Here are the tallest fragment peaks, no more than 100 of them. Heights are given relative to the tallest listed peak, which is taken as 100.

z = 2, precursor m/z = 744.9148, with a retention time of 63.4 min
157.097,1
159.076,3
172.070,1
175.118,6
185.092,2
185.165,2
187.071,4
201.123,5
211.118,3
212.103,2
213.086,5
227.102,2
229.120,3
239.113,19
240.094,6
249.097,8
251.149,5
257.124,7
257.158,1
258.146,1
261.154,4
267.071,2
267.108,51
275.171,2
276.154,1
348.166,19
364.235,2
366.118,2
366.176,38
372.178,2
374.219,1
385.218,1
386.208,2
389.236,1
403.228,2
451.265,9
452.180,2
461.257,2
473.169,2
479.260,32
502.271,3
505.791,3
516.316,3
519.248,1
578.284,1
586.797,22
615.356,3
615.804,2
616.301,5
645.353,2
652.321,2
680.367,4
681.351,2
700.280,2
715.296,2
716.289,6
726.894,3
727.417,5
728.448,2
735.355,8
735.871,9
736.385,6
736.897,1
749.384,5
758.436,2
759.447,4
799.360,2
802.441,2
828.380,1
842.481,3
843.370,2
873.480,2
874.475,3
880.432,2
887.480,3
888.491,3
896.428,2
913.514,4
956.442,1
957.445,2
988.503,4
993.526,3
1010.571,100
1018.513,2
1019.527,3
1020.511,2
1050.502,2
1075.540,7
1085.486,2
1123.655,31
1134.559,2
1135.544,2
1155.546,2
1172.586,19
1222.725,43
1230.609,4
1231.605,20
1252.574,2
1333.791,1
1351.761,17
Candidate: HEVLPANLIQAQR, probability 99%
Modified residues: none; Calculated monoisotopic mass: 1487.8209 Da; Explained intensity: 58%; Bonds covered: 9 of 12; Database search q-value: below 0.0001
Peak annotations: y1 +R at 175.118, y4 +QAQ at 502.271, y5 +I at 615.356, y7 +NL at 842.481, y8 +A at 913.514, y9 +P at 1010.571, y9++ at 505.791, y10 +L at 1123.655, y11 +V at 1222.725, y12 +E at 1351.761, b2 +HE at 267.108, b3 +V at 366.176, b4 +L at 479.260, b8 at 874.475, b2-H2O at 249.097, b3-H2O at 348.166, a2 at 239.113, internal EV-CO at 201.123, internal EV at 229.120
Apparently also in the isolation window: LHISPSNMTNQNTNEYLEK [z=3] - b2 at 251.149, y2 at 276.154, b3 at 364.235, y3 at 389.236, b4 at 451.265, b8 at 880.432, y7 at 896.428, y10 at 1252.574

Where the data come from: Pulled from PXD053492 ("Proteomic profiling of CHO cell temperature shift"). Sample origin: Cricetulus griseus. Experimental condition: strain: CHO-K1 (monoclonal antibody producing); material: cells; medium: SFM-II; treatment: temperature shift to 31 °C. Proteins were subjected to digestion with trypsin. The mass spectrometer used was Orbitrap Eclipse, with HCD as the fragmentation method.